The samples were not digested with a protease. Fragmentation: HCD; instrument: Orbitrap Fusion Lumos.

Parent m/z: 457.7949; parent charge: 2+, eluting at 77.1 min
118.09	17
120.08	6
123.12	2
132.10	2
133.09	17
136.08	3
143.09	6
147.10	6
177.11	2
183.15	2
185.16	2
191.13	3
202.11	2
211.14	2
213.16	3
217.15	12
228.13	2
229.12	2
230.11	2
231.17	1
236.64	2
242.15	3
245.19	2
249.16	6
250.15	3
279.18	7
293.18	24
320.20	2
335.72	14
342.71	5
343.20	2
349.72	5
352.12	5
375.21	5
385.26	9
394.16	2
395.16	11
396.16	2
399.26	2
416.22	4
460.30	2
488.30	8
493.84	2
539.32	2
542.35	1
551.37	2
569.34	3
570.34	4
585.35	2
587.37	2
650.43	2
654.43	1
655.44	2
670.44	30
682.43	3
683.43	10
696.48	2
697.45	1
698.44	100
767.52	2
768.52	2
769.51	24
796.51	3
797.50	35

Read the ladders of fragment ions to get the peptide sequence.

The precursor at m/z 457.7949 with charge 2+ has a neutral mass of 913.575 Da.

y series, reading in from the C-terminus, initial value water plus a proton (19.018):
y1 118.09: +99.07 = V
y2 217.15: +99.06 = V
y(n) 696.48: +479.33 = an unread stretch
y(n) 767.52: +71.04 = A
MH+ minus the last y ion: 147.06 = F

b ladder as read from the N-terminus, with a proton (1.007) as the base:
b(n) 375.21: +374.20 = an unread stretch
b(n) 488.30: +113.09 = L/I
b(n) 585.35: +97.05 = P
b(n) 698.44: +113.09 = L/I
b(n) 797.50: +99.06 = V
Gap from the last b ion to MH+ - H2O: 99.07 = V

b 375.21 plus y 696.48 differs from the neutral mass plus two protons by 156.10 = R

Matched to FARLPLVV, 913.575 Da calc. The steps do not tell L from I, so the letters chosen there are not shown by the ladders.

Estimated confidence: firm, 99%
Peaks accounted for: y1+ (118.09), y2+ (217.15), y6+ (696.48), y7+ (767.52), b3+ (375.21), b4+ (488.30), b5+ (585.35), b5++ (293.18), b6+ (698.44), b6++ (349.72), b7+ (797.50), b7++ (399.26), a4+ (460.30), a6+ (670.44), a7+ (769.51), int LP-CO (183.15), int LV-CO (185.16), int LP (211.14), int LV (213.16), imm. F (120.08)